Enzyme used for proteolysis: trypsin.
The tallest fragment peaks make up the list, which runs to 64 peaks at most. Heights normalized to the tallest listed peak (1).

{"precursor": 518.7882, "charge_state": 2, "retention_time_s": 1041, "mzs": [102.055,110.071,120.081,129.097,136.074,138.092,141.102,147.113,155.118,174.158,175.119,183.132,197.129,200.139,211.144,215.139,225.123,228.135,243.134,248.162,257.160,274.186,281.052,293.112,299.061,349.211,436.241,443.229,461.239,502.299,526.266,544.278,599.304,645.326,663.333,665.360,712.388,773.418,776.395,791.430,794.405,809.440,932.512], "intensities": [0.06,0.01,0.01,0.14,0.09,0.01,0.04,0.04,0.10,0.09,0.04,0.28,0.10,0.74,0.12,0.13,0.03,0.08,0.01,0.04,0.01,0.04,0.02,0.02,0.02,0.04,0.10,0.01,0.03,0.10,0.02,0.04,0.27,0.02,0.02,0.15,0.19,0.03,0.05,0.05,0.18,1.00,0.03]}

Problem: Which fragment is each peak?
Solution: 136.074 (imm(Y)) | 147.113 (y1) | 200.139 (a2) | 211.144 (int LP) | 228.135 (b2) | 248.162 (y2) | 349.211 (y3) | 436.241 (y4) | 461.239 (int PLYS) | 599.304 (y5) | 663.333 (int PLYSTT) | 712.388 (y6) | 791.430 (y7-H2O) | 809.440 (y7)

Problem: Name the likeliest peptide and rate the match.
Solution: NLPLYSTTK, 0.99